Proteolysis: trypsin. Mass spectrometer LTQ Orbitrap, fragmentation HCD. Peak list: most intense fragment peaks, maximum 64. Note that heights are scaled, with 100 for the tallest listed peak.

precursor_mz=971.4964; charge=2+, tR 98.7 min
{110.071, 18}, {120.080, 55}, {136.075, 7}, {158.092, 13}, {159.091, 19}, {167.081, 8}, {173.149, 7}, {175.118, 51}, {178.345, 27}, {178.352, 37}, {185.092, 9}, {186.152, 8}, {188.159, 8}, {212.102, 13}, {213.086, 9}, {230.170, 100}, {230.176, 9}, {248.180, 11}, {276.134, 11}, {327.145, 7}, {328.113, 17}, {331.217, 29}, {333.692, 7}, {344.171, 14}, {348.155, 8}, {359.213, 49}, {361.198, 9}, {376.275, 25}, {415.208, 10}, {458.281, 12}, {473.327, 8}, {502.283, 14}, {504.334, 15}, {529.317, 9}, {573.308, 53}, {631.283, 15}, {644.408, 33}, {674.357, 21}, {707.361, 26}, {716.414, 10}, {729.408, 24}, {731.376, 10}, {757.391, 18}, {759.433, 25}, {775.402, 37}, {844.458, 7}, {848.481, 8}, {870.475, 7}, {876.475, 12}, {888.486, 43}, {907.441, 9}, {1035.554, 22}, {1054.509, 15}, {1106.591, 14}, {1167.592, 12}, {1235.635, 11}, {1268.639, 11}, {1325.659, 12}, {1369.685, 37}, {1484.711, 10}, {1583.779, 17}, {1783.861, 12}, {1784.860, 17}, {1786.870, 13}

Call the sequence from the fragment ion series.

The uncharged mass of the precursor at m/z 971.4964 (2+) is 1940.978 Da.

y ladder as read from the C-terminus, with water plus a proton (19.018) as the base:
y1 175.118: +156.100 = R
y2 361.198: +186.080 = W
y? 707.361: +346.163 = a gap (residues unknown)
y? 907.441: +200.080 = a gap (could be A + E, in either order)
y? 1054.509: +147.068 = F
y? 1167.592: +113.083 = L/I
y? 1268.639: +101.047 = T
y? 1369.685: +101.046 = T
y? 1484.711: +115.026 = D
y? 1583.779: +99.068 = V
Interval from the last y ion to the full peptide (MH+): 358.21 = E with the terminal +229.16

b series, read from the N-terminus, beginning at a proton (1.007):
b1 359.213: +358.206 = E with the terminal +229.16
b2 458.281: +99.068 = V
b3 573.308: +115.027 = D
b4 674.357: +101.049 = T
b5 775.402: +101.045 = T
b6 888.486: +113.084 = L/I
b7 1035.554: +147.068 = F
b8 1106.591: +71.037 = A
b9 1235.635: +129.044 = E

The steps fix [TMT6plex]-EVDTTLFAE<gap 346.163>WR, where a mass stands for residues that they leave open. Leu and Ile weigh the same, so both are written L.

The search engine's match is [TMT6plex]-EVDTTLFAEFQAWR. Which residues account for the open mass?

346.163: FQA, 346.164 by calculation
Its calculated mass is 1940.984 Da, and the precursor gives 1940.978.

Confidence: 99%
Fragment annotation: 230.170 = whole tag; 120.080 = imm F; 573.308 = b3; 175.118 = y1; 359.213 = b1; 888.486 = b6; 1369.685 = y11; 775.402 = b5; 331.217 = a1; 707.361 = y5; 1035.554 = b7; 674.357 = b4; 159.091 = imm W; 757.391 = b5-H2O; 1583.779 = y13; 1054.509 = y8; 1106.591 = b8; 344.171 = y2-NH3; 158.092 = y1-NH3; 458.281 = b2; 1167.592 = y9; 276.134 = internal FQ; 1235.635 = b9; 1268.639 = y10; 415.208 = y3-NH3; 1484.711 = y12; 361.198 = y2; 907.441 = y7; 348.155 = internal FAE; 870.475 = b6-H2O